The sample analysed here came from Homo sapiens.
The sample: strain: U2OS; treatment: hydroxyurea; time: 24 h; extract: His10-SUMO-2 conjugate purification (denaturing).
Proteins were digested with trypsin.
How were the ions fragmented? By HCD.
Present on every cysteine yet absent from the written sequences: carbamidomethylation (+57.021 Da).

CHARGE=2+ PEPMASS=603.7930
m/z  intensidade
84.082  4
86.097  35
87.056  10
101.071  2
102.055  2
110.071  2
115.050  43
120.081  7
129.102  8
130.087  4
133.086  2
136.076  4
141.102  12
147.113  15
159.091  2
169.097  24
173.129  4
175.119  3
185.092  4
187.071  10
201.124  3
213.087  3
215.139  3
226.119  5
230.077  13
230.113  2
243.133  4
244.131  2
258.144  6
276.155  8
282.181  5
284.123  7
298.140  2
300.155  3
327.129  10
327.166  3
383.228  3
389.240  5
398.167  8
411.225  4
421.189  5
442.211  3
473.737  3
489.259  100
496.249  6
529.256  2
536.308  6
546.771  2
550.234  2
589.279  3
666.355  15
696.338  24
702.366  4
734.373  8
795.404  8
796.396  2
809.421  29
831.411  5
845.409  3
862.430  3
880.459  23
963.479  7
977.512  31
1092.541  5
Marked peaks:
y1 147.113
y2 276.155
y3 389.240
y4 536.308
y5 696.338
y6 809.421
y7 880.459
y8 977.512
y8(2+) 489.259
y9 1092.541
y9(2+) 546.771
b1 115.050
b2 230.077
b3 327.129
b4 398.167
y1-18 129.102
y1-17 130.087
y2-18 258.144
a1 87.056
int. PA-28 141.102
int. PA 169.097
int. DP-28 185.092
int. DP 213.087
int. LE-28 215.139
int. LE 243.133
int. PAL 282.181
int. DPA 284.123
int. LCF 421.189
int. PALC 442.211
int. CFLE 550.234
int. PALCF 589.279
int. PALCFL 702.366
imm. K-17 84.082
imm. L/I 86.097
imm. E 102.055
imm. F 120.081
Top candidate: (+43.01)-ADPALCFLEK - high
Modifications: carbamylation on the N-terminus | Calculated mass: 1205.5751 Da | Cleavages seen: 9 of 9 | Precursor neutral mass: 1205.571 Da | Stretches of unproven order: none